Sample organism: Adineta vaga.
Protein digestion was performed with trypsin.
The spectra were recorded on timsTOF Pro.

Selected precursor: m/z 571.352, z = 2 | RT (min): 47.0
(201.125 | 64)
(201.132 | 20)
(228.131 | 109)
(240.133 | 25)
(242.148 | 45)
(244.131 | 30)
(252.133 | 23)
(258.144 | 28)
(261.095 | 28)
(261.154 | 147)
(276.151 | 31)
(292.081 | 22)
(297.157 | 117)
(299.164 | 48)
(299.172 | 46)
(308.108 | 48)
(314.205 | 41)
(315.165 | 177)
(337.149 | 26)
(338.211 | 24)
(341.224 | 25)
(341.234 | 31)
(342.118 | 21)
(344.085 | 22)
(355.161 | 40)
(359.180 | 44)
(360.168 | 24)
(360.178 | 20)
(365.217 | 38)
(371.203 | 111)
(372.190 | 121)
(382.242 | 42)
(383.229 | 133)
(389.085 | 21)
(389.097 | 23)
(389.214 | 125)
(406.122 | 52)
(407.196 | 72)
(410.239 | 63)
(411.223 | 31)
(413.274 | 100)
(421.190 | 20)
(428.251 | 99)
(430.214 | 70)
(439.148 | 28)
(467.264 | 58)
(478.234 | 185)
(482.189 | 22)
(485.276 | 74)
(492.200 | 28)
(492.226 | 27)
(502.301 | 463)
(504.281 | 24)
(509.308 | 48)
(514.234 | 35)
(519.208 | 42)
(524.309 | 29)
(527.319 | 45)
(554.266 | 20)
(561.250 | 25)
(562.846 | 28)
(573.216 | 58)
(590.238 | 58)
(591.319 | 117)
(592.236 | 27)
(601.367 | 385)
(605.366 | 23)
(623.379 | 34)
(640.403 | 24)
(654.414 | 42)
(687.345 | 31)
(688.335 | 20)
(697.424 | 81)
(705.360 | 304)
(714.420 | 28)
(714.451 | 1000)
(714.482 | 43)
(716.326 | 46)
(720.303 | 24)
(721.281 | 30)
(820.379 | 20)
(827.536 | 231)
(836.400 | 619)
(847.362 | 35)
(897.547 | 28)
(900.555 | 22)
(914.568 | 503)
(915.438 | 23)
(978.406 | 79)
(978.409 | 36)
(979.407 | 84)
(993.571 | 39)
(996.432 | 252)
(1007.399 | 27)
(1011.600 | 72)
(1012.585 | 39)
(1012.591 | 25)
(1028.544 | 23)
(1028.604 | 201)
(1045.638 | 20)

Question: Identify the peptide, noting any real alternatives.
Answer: LNSILVLQNK (confident)

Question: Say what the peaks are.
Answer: 201.125 -> internal SI; 242.148 -> internal LQ; 244.131 -> y2-NH3; 261.154 -> y2; 297.157 -> b3-H2O; 314.205 -> internal SIL; 315.165 -> b3; 371.203 -> y3-H2O; 372.190 -> y3-NH3; 389.214 -> y3; 410.239 -> b4-H2O; 411.223 -> b4-NH3; 413.274 -> internal SILV; 428.251 -> b4; 485.276 -> y4-NH3; 502.301 -> y4; 524.309 -> b5-NH3; 601.367 -> y5; 623.379 -> b6-NH3; 640.403 -> b6; 697.424 -> y6-NH3; 714.451 -> y6; 827.536 -> y7; 897.547 -> y8-NH3; 914.568 -> y8; 1028.604 -> y9
Probable co-eluting peptide: FC(+57.02)MNLAMEK, charge 2, m/z 572.25; its peaks: 308.108 -> b2; 407.196 -> y3; 439.148 -> b3; 478.234 -> y4; 591.319 -> y5; 705.360 -> y6; 836.400 -> y7; 996.432 -> y8